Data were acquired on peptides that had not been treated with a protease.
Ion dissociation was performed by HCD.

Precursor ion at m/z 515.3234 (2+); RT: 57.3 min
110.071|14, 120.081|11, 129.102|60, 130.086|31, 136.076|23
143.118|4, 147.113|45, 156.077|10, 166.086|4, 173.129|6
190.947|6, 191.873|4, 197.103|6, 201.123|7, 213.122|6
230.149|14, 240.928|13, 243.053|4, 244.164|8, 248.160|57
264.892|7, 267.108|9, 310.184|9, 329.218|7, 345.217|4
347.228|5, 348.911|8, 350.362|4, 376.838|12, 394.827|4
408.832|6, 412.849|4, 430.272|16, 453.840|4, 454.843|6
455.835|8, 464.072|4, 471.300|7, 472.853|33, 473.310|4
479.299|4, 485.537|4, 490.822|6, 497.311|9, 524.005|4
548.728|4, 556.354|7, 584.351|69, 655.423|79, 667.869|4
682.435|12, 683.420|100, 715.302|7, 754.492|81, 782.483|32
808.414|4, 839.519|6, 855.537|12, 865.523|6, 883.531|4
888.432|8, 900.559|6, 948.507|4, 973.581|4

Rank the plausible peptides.
GRILSGVVTK [0.90]; or KLSTRPVTK [0.05]
The evidence is split between these peptides.

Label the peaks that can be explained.
| m/z | ion |
|---|---|
| 129.10 | y1-H2O |
| 130.09 | y1-NH3 |
| 147.11 | y1 |
| 197.10 | b2-NH3 |
| 230.15 | y2-H2O |
| 248.16 | y2 |
| 310.18 | b3-NH3 |
| 329.22 | y3-H2O |
| 347.23 | y3 |
| 556.35 | a6 |
| 584.35 | b6 |
| 655.42 | a7 |
| 683.42 | b7 |
| 754.49 | a8 |
| 782.48 | b8 |
| 855.54 | a9 |
| 865.52 | b9-H2O |
| 883.53 | b9 |

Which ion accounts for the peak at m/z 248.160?
Peak at m/z 248.160, assigned y2: the last 2 residues (TK), charge 1+.

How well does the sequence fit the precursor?
The mass error is -1.9 ppm, as the calculated m/z is 515.3244.

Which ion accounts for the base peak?
At m/z 683.420 the ion is b7, which denotes the first 7 residues (GRILSGV), charge 1+.

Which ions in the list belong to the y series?
y1, y2 and y3.